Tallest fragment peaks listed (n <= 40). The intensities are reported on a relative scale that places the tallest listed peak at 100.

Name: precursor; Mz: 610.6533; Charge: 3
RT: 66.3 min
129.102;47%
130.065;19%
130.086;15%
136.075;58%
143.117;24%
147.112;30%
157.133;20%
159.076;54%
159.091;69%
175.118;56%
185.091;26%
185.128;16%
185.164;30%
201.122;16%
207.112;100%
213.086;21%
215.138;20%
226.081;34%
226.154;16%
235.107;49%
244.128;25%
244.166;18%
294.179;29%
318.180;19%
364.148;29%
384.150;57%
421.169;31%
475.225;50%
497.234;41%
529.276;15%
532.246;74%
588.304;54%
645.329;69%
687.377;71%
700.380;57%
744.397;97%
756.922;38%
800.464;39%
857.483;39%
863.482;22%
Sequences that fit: {"SFELPDGNIIVIGNE[+57.0215]R": 0.65, "something unlisted": 0.35}
Neutral mass: 1828.938 Da
Interpreted peaks:
m/z 175.118: y1
m/z 207.112: a2
m/z 235.107: b2
m/z 364.148: b3
m/z 384.150: int. PDGN
m/z 475.225: y3
m/z 497.234: int. PDGNI
m/z 532.246: y4
m/z 645.329: y5
m/z 744.397: y6
m/z 857.483: y7

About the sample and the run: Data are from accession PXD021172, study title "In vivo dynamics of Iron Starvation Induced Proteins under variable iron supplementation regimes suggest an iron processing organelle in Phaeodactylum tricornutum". Source organism: Phaeodactylum tricornutum. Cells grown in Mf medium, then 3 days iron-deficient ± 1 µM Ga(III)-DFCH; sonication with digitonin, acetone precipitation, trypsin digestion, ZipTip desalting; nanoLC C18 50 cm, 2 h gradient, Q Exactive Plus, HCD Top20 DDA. Digestion: trypsin. Instrument = Q Exactive Plus.